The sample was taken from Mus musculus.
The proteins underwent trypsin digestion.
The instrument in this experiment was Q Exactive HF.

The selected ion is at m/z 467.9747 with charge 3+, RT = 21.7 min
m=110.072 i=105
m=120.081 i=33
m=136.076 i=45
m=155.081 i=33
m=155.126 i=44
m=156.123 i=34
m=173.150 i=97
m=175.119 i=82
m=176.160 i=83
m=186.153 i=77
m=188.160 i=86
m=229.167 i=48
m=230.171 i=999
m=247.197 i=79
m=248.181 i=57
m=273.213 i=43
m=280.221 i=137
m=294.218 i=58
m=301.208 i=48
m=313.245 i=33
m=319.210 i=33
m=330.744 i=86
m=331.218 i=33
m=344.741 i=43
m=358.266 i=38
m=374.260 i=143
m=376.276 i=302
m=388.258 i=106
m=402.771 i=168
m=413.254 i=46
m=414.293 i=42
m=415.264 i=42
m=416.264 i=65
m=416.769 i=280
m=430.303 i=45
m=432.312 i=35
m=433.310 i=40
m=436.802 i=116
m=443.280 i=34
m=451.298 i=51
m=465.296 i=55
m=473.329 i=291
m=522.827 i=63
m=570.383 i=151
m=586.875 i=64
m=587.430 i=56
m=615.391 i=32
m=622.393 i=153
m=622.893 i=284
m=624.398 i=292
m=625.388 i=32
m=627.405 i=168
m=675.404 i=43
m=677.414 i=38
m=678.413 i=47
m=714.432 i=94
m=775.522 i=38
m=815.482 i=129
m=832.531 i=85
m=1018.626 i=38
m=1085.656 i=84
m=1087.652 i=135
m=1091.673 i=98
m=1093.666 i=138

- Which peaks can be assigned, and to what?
  230.17 tag ion, 294.22 b1++, 344.74 b2++, 358.27 y1-H2O, 376.28 y1, 388.26 b3++, 416.77 b4++, 465.30 b5++, 473.33 y2, 570.38 y3, 587.43 b1, 627.41 y4, 714.43 y5, 815.48 y6, 832.53 b4

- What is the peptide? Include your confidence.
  {"(+229.16)-K(+229.16)TSGPPK(+229.16)": "secure"}